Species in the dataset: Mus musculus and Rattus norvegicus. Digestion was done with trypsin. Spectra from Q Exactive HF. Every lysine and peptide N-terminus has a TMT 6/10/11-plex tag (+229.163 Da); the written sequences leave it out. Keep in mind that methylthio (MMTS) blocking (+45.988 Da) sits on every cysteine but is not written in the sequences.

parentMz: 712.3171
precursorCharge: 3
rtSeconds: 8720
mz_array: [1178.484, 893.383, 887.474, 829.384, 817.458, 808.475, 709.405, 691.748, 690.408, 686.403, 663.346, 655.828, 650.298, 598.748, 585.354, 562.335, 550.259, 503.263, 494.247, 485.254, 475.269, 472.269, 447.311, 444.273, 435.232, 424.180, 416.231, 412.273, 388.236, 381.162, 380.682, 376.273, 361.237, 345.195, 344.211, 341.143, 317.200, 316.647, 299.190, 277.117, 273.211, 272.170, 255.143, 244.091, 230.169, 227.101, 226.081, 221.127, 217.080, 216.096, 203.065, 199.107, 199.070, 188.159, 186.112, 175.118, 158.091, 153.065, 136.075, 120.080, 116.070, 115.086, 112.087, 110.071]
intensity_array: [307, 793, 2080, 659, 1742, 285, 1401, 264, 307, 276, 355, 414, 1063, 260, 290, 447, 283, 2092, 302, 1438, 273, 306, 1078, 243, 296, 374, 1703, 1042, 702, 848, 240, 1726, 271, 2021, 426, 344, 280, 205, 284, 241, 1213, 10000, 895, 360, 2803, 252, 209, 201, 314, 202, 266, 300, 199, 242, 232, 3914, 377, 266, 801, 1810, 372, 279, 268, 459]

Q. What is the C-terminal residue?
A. R (arginine).

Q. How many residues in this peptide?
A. 16 residues long.

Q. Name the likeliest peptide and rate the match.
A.
1. DASM[Oxidation]QDSDTFEIYDPR - 0.99

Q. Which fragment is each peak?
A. 112.087 (imm R-NH3), 120.080 (imm F), 136.075 (imm Y), 158.091 (y1-NH3), 175.118 (y1), 199.070 (DT-H2O internal), 203.065 (DS internal), 216.096 (QD-CO internal), 217.080 (DT internal), 230.169 (intact tag), 244.091 (QD internal), 255.143 (y2-NH3), 272.170 (y2), 277.117 (FE internal), 317.200 (a1), 345.195 (b1), 388.236 (a2), 416.231 (b2), 475.269 (a3), 485.254 (b3-H2O), 503.263 (b3), 550.259 (y4), 650.298 (b4), 663.346 (y5), 829.384 (b6-CH4SO), 893.383 (b6), 1178.484 (b9-H2O)

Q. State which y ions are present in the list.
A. y1, y2, y4 and y5.

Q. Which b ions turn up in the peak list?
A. b1, b2, b3, b4 and b6.